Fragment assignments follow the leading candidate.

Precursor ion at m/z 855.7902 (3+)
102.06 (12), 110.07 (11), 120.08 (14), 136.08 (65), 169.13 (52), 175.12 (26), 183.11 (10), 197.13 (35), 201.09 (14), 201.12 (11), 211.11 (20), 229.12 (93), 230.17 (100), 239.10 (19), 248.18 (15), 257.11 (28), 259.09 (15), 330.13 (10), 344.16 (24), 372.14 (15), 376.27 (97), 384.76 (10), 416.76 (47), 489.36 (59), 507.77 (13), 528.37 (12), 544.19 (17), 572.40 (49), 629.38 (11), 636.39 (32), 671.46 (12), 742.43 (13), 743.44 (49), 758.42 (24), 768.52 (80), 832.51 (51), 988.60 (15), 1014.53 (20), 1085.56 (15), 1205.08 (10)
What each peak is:
y_1 376.27
y_2 489.36
y_3 636.39
y_5 832.51
y_5 2+ 416.76
b_7 1014.53
b_7 2+ 507.77
b_8 1085.56
y_3-CH4SO 572.40
y_4-CH4SO 671.46
y_5-CH4SO 768.52
y_5-CH4SO 2+ 384.76
y_7-CH4SO 988.60
internal VDD 330.13
internal PVM(ox) 344.16
imm. E 102.06
imm. Y 136.08
intact tag 230.17
Call: (tmt)-DVDDGLK(ac)AAEEVGYPVM(ox)IK(tmt) (confidence 40%)
Measured neutral mass: 2564.349 Da

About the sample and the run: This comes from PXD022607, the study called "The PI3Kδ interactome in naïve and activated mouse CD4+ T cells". Species of origin: Mus musculus. The sample: material: CD4+ T cell blasts; extract: streptavidin affinity purification; mixed: p110δ-AviTag vs control pull-down, unstimulated vs TCR-stimulated. Enzymatic digestion was performed using trypsin. Instrument used: Q Exactive Plus. Fragmentation used: HCD.